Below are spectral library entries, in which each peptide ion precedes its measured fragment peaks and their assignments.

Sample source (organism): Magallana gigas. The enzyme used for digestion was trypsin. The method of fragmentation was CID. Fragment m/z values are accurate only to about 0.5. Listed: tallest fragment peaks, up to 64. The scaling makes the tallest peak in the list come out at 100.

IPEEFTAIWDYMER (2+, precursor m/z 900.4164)
356.31 : 15
503.23 : 14
586.38 : 8
588.27 : 11 a5
598.29 : 100 y4
599.27 : 18 y4 iso1
657.24 : 9
675.35 : 21
699.31 : 10 b6-18
713.31 : 35 y5
714.39 : 9 y5 iso1
760.41 : 10 a7
770.43 : 20 b7-18
788.44 : 35 b7
789.37 : 10 b7 iso1
828.44 : 9
835.22 : 23
837.55 : 10
844.10 : 99 y13(2+)
856.68 : 15
862.46 : 7
864.49 : 8
865.26 : 16
873.59 : 19
874.37 : 14
879.16 : 20
881.36 : 10 y6-18
882.48 : 31
883.45 : 20
884.60 : 14
888.16 : 12
890.66 : 8
891.53 : 21 precursor-18(2+)
1005.48 : 8
1012.42 : 56 y7
1013.50 : 23 y7 iso1
1015.10 : 8
1017.71 : 8
1030.17 : 7
1057.62 : 8
1063.66 : 9
1069.77 : 8
1070.75 : 8
1077.67 : 8
1083.45 : 47 y8
1084.49 : 25 y8 iso1
1087.48 : 8 b9
1090.36 : 9
1091.30 : 8
1112.16 : 32
1113.10 : 14
1142.05 : 12
1160.71 : 8
1184.53 : 59 y9
1185.49 : 26 y9 iso1
1199.39 : 10
1202.54 : 13 b10
1203.58 : 10 b10 iso1
1331.58 : 25 y10
1332.57 : 15 y10 iso1
1460.62 : 14 y11
1461.63 : 12 y11 iso1
1589.76 : 13 y12
1590.71 : 8 y12 iso1
Confidence: near certain

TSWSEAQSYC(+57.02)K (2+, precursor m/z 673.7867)
227.24 : 8
246.24 : 17
247.21 : 11
357.25 : 12 b3-18
444.24 : 8 b4-18
470.20 : 13 y3
511.40 : 9
550.02 : 89
550.76 : 24
551.36 : 13
557.20 : 31 y4
558.28 : 12 y4 iso1
559.29 : 9
560.90 : 42
571.10 : 18
573.24 : 10 b5-18
579.92 : 100 y9(2+)
624.04 : 16
626.11 : 11
630.91 : 8
633.35 : 9
634.24 : 9
638.30 : 9
638.94 : 9
641.57 : 8
642.46 : 11
643.29 : 10
644.33 : 10 b6-18
647.76 : 13
651.34 : 16
652.42 : 9
655.42 : 31
656.36 : 37
657.39 : 8
660.60 : 9
661.65 : 16
663.66 : 19
664.62 : 71 precursor-18(2+)
665.38 : 59
685.33 : 10 y5
691.37 : 8
756.31 : 32 y6
757.29 : 9 y6 iso1
772.26 : 10 b7-18
779.25 : 9
790.41 : 11 b7
793.47 : 8
794.58 : 14
811.51 : 8
885.39 : 17 y7
886.37 : 9 y7 iso1
887.57 : 13
893.37 : 31
894.40 : 10
972.35 : 34 y8
973.38 : 16 y8 iso1
988.44 : 9
1018.31 : 8
1019.42 : 12
1021.40 : 18
1022.41 : 9
1120.55 : 11
1158.47 : 11 y9
1200.39 : 9 b10
Confidence: near certain

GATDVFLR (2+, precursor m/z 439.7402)
175.17 : 1 y1
249.23 : 3
277.26 : 2
288.32 : 1
366.85 : 1
375.86 : 5 y6(2+)
422.34 : 1
426.13 : 1
430.91 : 100 precursor-18(2+)
431.89 : 3
433.48 : 1
435.34 : 3 y3
488.87 : 1
534.35 : 2
591.31 : 1 b6
602.37 : 7
603.35 : 2
617.31 : 1
649.40 : 2
650.36 : 1
704.39 : 2 b7
750.45 : 3 y6
Confidence: near certain

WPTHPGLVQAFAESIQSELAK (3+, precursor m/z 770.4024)
544.43 : 30 b10(2+)
547.37 : 35 y5
608.57 : 33
617.62 : 42
618.54 : 27
653.26 : 55
653.99 : 28
657.71 : 54
658.49 : 34
666.81 : 45
675.45 : 82 y6
676.43 : 31 y6 iso1
695.44 : 25
696.09 : 27
712.60 : 36
718.22 : 87
723.78 : 36
733.43 : 30
734.44 : 25
742.71 : 24
744.53 : 34
749.29 : 24
752.49 : 41
753.28 : 69
758.72 : 42
759.41 : 35
760.80 : 24
761.64 : 82 b14(2+)
788.48 : 44 y7
789.60 : 46
809.33 : 49
817.79 : 34 y15(2+) or b15(2+)
830.77 : 26
838.56 : 25
855.22 : 27
857.31 : 24
875.51 : 100 y8
876.55 : 29 y8 iso1
882.23 : 54 b16(2+)
889.73 : 47
894.66 : 36 y17(2+)
895.75 : 26
901.66 : 31
920.14 : 37
921.36 : 35
922.36 : 25
926.69 : 36
940.67 : 27
955.06 : 25
955.87 : 62
956.68 : 36
961.26 : 31
978.43 : 83
979.47 : 42
987.70 : 36
1004.62 : 76 y9
1005.73 : 35 y9 iso1
1016.26 : 24
1025.23 : 24
1032.80 : 25
1042.31 : 44
1046.81 : 46 b19(2+)
1075.54 : 61 y10
1082.84 : 48
Confidence: near certain